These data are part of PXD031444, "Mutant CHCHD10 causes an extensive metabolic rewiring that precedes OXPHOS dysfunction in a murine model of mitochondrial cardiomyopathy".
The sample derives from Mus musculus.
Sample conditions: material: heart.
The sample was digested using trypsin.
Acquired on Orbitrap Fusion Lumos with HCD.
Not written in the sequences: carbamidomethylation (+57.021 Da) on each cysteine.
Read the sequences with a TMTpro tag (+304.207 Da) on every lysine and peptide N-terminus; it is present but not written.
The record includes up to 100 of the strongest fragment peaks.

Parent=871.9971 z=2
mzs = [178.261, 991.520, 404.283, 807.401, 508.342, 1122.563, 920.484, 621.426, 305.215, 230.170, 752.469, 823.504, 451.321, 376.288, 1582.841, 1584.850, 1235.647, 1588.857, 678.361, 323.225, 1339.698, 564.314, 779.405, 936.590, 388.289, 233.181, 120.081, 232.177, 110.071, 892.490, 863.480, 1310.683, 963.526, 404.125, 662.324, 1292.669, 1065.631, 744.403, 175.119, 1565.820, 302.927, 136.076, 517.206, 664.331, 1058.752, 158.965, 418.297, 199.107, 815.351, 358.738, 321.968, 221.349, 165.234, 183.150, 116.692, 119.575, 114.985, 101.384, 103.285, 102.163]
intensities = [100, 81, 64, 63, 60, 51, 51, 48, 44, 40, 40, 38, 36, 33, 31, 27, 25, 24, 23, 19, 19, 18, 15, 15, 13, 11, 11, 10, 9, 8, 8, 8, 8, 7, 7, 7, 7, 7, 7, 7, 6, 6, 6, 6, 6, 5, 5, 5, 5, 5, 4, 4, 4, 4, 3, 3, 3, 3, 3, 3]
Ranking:
1) VCNELAMLGK: very strong
PTMs: only the fixed ones
Elemental formula: C63[13C]14H133N15[15N]4O21S2
Cleavages seen: 9 of 9
Observed mass: 1741.980 Da
Peak assignments: 451.321 y1+, 508.342 y2+, 621.426 y3+, 752.469 y4+, 823.504 y5+, 936.590 y6+, 1065.631 y7+, 1339.698 y9+, 404.283 b1+, 564.314 b2+, 678.361 b3+, 807.401 b4+, 920.484 b5+, 991.520 b6+, 1122.563 b7+, 1235.647 b8+, 1292.669 b9+, 376.288 a1+, 779.405 a4+, 892.490 a5+, 963.526 a6+, 863.480 prec-NH3++, 404.125 int CNE, 517.206 int CNEL, 305.215 intact tag